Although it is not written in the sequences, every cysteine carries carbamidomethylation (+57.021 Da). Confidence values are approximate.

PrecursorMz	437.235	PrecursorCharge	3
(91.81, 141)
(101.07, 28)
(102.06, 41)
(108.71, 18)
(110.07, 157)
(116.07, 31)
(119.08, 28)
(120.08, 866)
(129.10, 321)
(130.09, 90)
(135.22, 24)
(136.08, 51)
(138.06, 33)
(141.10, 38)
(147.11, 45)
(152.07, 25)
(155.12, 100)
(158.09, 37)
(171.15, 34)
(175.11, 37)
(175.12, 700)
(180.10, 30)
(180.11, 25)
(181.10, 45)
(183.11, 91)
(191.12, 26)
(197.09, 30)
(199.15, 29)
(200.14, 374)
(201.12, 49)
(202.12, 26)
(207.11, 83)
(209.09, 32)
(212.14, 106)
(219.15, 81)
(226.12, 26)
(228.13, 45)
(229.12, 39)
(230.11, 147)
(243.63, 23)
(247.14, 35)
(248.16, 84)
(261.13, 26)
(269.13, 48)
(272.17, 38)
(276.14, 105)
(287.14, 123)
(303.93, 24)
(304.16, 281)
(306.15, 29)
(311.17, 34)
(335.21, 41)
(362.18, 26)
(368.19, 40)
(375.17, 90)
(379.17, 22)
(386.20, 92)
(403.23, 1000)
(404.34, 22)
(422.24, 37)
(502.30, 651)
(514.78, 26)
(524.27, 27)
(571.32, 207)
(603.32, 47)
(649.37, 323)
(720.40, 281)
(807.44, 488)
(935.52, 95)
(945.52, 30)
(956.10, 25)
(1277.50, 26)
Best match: NLM(+15.99)KSAFVVER
Confidence in the match: almost certain
Modifications: oxidation on M3 | Formula: C57H96N16O17S | Calculated monoisotopic mass: 1308.6860 Da | Share of listed intensity explained: 70% | Backbone bonds with an ion: 9 of 10 | Residues the ladder does not order: N1-L2
Fragment matches: {"102.06": "imm E", "120.08": "imm F", "158.09": "y1-NH3", "171.15": "VV-CO internal", "175.12": "y1", "199.15": "VV internal", "200.14": "a2", "201.12": "VE-CO internal", "202.12": "y3²⁺", "219.15": "FV-CO internal", "228.13": "b2", "229.12": "VE internal", "247.14": "FV internal", "261.13": "LM(+15.99) internal", "276.14": "M(+15.99)K internal", "287.14": "y2-NH3", "304.16": "y2", "306.15": "SAF internal", "311.17": "b3-CH4SO", "375.17": "b3", "386.20": "y3-NH3", "403.23": "y3", "502.30": "y4", "649.37": "y5", "720.40": "y6", "807.44": "y7", "935.52": "y8"}

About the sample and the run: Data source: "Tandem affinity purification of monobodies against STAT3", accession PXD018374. Species of origin: Homo sapiens. Mass spectrometer used: Q Exactive.